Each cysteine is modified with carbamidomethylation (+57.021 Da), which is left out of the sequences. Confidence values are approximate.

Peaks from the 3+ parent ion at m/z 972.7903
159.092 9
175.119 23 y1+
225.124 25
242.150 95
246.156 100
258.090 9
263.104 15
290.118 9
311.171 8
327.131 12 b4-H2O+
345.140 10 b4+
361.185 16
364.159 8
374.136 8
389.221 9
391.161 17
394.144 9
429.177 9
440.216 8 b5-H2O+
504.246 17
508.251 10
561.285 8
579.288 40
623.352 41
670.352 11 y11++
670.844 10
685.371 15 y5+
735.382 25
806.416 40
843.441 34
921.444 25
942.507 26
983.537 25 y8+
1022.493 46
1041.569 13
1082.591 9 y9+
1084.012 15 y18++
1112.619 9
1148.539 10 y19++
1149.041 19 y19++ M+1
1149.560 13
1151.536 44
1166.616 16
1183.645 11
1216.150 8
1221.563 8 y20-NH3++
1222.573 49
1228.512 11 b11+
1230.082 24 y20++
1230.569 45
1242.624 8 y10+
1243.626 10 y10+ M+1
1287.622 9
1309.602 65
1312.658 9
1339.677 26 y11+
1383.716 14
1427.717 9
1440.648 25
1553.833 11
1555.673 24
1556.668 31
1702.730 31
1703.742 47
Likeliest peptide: AGESIYEINNDVYSPCVGQLYFLSR plus a sodium ion in place of a proton (+21.982 Da), site not determined
Confidence: 0.40

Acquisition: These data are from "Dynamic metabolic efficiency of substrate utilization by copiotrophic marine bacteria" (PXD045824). The study covers Alteromonas macleodii and Ruegeria pomeroyi DSS-3. Experimental condition: strain: DSS-3; material: cells; medium: acetate. Digestion of the proteins employed trypsin. Instrument = Orbitrap Fusion.